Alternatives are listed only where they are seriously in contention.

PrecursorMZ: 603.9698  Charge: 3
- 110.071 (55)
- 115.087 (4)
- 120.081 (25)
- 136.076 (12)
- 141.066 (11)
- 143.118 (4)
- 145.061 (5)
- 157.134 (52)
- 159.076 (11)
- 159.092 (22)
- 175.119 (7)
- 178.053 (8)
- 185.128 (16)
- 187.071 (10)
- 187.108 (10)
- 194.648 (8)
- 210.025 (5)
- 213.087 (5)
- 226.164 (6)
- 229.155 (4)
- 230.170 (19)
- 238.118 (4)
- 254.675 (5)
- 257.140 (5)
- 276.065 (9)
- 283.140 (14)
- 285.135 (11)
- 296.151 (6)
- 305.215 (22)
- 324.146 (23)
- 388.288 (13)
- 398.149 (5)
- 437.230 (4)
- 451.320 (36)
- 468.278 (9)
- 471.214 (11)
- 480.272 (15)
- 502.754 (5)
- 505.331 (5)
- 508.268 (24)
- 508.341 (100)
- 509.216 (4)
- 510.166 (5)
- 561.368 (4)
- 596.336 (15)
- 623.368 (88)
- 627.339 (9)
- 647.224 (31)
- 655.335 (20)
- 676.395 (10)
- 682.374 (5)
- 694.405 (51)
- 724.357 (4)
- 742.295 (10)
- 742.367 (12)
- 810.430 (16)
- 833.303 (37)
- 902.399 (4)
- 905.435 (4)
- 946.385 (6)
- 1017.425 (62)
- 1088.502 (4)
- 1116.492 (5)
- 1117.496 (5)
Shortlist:
1) ALWHFSC(+57.02)DVADGK(+304.21)	confident
Monoisotopic mass: 1808.8840 Da; Explained intensity: 73%; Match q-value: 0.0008; From protein: Glycogen debranching enzyme (Agl, F8VPN4); Position in protein: 253-265; Observed mass: 1808.888 Da
Interpreted peaks: y1 = 451.320; y1++ = 226.164; y2 = 508.341; y2++ = 254.675; y3 = 623.368; y4 = 694.405; b2 = 185.128; b4 = 508.268; b5 = 655.335; b6 = 742.367; b7 = 902.399; b8 = 1017.425; b8++ = 509.216; b9 = 1116.492; y4-H2O = 676.395; b6-H2O = 724.357; a2 = 157.134; a4 = 480.272; a5 = 627.339; a9 = 1088.502; internal AD-CO = 159.076; internal AD = 187.071; internal HF-CO = 257.140; internal C(+57.02)D = 276.065; internal HF = 285.135; internal WH-CO = 296.151; internal WH = 324.146; internal LWH = 437.230; internal WHF = 471.214; internal FSC(+57.02)D = 510.166; imm H = 110.071; imm F = 120.081; imm W = 159.092; whole tag = 305.215; b9 M+1 = 1117.496

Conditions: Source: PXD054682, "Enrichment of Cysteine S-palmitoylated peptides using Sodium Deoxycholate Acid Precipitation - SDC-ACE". Organisms in this study: Acyrthosiphon pisum and Mus musculus. Conditions of this sample: material: tissue membrane protein fraction (pooled TMT mix of six tissues); tmt channels: kidney, heart, brain, liver, brown adipose tissue, white adipose tissue (2 replicates each), tissue mixture; extract: SDC-ACE enriched de-palmitoylated peptides; method: TMTpro labelling, high pH RP fractionation, Orbitrap Exploris 480, HCD; fraction: high pH fraction 04. The peptides result from digestion with trypsin. Fragmentation: HCD.